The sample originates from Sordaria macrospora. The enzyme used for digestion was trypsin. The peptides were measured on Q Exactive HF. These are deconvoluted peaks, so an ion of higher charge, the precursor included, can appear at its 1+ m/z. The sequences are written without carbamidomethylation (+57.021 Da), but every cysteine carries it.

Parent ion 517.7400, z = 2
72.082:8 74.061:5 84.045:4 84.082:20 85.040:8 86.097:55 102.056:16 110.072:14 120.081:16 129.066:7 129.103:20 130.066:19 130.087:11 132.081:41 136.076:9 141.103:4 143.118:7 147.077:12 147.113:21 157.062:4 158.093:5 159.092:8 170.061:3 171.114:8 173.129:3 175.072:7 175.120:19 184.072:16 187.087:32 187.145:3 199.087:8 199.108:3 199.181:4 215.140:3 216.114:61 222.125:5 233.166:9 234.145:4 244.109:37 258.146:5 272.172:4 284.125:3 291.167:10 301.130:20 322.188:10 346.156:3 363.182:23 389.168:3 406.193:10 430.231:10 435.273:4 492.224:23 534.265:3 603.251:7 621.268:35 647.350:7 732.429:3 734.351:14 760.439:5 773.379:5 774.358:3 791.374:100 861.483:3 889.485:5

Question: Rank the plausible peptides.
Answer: GWGLEEGMR, 99%

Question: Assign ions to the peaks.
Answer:
  175.120 y1
  363.182 y3
  492.224 y4
  621.268 y5
  734.351 y6
  791.374 y7
  244.109 b2
  301.130 b3
  158.093 y1-NH3
  346.156 y3-NH3
  216.114 a2
  143.118 int GL-CO
  171.114 int GL
  84.045 Imm-E-H2O
  86.097 Imm-L/I
  102.056 Imm-E
  159.092 Imm-W